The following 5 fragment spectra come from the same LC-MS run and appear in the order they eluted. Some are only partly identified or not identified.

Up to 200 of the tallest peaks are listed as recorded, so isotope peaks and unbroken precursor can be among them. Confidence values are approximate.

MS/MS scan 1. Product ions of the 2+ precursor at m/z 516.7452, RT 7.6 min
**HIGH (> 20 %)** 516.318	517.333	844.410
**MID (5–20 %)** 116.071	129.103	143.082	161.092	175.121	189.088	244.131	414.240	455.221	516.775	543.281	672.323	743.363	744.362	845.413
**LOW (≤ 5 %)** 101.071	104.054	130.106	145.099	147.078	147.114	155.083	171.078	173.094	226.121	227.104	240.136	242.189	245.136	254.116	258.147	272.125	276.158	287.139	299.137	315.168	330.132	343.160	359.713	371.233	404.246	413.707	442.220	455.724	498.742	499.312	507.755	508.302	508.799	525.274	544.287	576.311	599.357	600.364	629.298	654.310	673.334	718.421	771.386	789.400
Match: no reliable match
Observed mass: 1031.476 Da

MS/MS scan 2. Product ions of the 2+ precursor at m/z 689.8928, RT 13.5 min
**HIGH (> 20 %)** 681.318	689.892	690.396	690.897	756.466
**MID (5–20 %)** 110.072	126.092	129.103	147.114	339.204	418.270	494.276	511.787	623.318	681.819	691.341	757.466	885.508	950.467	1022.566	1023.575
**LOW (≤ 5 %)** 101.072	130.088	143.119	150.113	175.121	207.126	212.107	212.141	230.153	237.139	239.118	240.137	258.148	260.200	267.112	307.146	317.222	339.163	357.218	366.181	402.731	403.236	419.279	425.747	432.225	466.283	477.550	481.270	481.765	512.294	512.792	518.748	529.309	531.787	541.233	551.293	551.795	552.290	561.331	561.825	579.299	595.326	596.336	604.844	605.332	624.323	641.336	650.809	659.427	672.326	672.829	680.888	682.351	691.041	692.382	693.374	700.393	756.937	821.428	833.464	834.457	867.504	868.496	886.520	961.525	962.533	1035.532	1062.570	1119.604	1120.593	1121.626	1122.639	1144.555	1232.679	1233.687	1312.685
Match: K[Acetyl]SVHEPLQTGLK
Reliability: 98%
PTMs: acetylation on K1
Cleavages seen: 11 of 11
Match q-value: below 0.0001
Observed mass: 1377.771 Da
Residues the ladder does not order: none
Annotated peaks: 101.07 = immonium Q; 110.07 = immonium H; 126.09 = immonium K(ac)-NH3; 129.10 = y1-H2O; 130.09 = y1-NH3; 143.12 = a1; 147.11 = y1; 230.15 = a2; 237.14 = internal-VH; 239.12 = internal-HE-CO; 240.14 = b2-H2O; 258.15 = b2; 260.20 = y2; 267.11 = internal-HE; 317.22 = y3; 339.20 = b3-H2O; 357.22 = b3; 366.18 = internal-VHE; 418.27 = y4; 466.28 = a4; 481.27 = b8++; 494.28 = b4; 511.79 = y9++; 529.31 = y5-NH3; 531.79 = b9++; 551.29 = b10-H2O++; 551.80 = b10-NH3++; 561.33 = y10++; 595.33 = a5; 604.84 = y11++; 623.32 = b5; 624.32 = b5 13C; 659.43 = y6; 680.89 = prec-H2O++; 689.89 = prec++; 690.40 = prec++ 13C; 690.90 = prec++ 13C2; 756.47 = y7; 757.47 = y7 13C; 833.46 = b7; 867.50 = y8-H2O; 868.50 = y8-NH3; 885.51 = y8; 886.52 = y8 13C; 961.53 = b8; 962.53 = b8 13C; 1022.57 = y9; 1023.58 = y9 13C; 1062.57 = b9; 1119.60 = b10; 1121.63 = y10; 1232.68 = b11; 1233.69 = b11 13C

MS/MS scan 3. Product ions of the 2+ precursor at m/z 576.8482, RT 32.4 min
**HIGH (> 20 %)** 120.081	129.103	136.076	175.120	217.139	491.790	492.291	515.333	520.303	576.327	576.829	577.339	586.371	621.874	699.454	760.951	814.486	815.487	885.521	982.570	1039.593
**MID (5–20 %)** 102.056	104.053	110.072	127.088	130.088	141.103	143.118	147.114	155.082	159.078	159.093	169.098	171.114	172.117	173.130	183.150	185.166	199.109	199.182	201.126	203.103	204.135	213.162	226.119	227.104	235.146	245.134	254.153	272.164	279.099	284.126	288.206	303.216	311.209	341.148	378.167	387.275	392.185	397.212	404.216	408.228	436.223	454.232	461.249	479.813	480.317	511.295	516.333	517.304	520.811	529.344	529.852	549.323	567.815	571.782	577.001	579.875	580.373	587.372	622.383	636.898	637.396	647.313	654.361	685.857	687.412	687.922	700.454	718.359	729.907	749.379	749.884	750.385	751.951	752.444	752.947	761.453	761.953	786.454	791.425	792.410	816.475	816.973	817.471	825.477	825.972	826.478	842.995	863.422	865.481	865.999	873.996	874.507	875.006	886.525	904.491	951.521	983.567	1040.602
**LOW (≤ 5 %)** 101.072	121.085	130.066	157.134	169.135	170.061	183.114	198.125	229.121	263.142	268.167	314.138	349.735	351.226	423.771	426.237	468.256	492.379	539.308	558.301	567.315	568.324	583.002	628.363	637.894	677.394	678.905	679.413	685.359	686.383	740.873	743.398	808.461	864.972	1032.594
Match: unassigned
Observed mass: 1151.682 Da

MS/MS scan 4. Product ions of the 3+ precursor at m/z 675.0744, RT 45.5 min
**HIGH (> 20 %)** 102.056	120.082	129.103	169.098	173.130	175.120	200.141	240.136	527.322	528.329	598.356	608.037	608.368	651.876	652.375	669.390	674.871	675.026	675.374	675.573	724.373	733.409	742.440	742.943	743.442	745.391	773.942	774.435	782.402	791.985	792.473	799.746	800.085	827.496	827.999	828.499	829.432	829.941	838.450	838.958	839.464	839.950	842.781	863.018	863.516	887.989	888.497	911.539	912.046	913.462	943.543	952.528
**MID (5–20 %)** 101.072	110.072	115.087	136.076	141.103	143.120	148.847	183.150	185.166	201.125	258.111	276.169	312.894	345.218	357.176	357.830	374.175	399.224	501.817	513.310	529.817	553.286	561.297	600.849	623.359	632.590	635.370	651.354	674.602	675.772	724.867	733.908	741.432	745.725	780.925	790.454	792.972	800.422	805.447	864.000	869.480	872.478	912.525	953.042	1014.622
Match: unidentified
Observed mass: 2022.201 Da

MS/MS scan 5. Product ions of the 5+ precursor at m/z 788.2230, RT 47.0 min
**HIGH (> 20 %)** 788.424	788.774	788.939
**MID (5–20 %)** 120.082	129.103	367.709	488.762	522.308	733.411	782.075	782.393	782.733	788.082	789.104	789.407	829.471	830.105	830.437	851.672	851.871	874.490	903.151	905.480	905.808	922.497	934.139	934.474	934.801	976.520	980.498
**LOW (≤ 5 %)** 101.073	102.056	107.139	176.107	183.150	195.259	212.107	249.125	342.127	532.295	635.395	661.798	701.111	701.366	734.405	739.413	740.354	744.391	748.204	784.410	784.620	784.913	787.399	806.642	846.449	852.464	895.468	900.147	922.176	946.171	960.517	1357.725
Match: unassigned
Observed mass: 3936.079 Da

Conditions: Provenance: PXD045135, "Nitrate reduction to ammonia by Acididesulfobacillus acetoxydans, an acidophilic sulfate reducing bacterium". In terms of species, the sample is from Acididesulfobacillus acetoxydans. Recorded for this sample: strain: DSM 29876; material: cells; medium: anoxic basal medium with glycerol and yeast extract; time: mid-exponential phase; treatment: sulfate as electron acceptor (20 mM sulfate). Protease used: trypsin. MS2 spectra: HCD, acquired on Orbitrap Exploris 480.